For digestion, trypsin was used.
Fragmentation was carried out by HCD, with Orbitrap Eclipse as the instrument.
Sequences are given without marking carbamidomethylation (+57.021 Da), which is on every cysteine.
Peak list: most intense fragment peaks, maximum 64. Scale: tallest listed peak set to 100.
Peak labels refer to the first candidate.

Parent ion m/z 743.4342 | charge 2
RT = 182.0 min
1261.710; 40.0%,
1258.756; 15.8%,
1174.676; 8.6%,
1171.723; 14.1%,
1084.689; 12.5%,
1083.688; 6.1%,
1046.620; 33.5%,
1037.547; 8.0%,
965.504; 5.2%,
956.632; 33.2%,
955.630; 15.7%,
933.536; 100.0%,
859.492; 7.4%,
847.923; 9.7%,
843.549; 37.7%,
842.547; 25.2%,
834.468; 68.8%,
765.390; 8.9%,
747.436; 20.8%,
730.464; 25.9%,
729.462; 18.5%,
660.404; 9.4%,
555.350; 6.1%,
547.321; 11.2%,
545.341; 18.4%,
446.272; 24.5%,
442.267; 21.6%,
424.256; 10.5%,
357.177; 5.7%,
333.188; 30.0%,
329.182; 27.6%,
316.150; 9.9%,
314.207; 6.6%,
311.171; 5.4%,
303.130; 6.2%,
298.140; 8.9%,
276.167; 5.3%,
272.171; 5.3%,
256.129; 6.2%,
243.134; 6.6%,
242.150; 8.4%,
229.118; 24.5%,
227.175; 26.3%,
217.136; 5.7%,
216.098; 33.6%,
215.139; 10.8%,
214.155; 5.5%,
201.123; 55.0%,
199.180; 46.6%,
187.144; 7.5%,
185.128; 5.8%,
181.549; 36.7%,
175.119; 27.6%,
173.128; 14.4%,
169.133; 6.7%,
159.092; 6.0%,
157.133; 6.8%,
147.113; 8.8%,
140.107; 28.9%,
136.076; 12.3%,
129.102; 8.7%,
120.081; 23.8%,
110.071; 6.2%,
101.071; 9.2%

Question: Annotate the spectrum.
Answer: imm. Q (101.07), y1+ (175.12), a2+ (201.12), b2+ (229.12), y2+ (276.17), b3-H2O+ (298.14), internal SSQ (303.13), internal SQL-H2O (311.17), b3+ (316.15), internal SQL (329.18), y3+ (333.19), internal SQLL (442.27), y4+ (446.27), y5+ (545.34), y6+ (729.46), y7+ (842.55), y8+ (955.63), y9+ (1083.69)

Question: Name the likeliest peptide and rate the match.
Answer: DLSSQLLK[Propionyl]VLGTR
ID confidence: 0.90
Not ruled out: n/a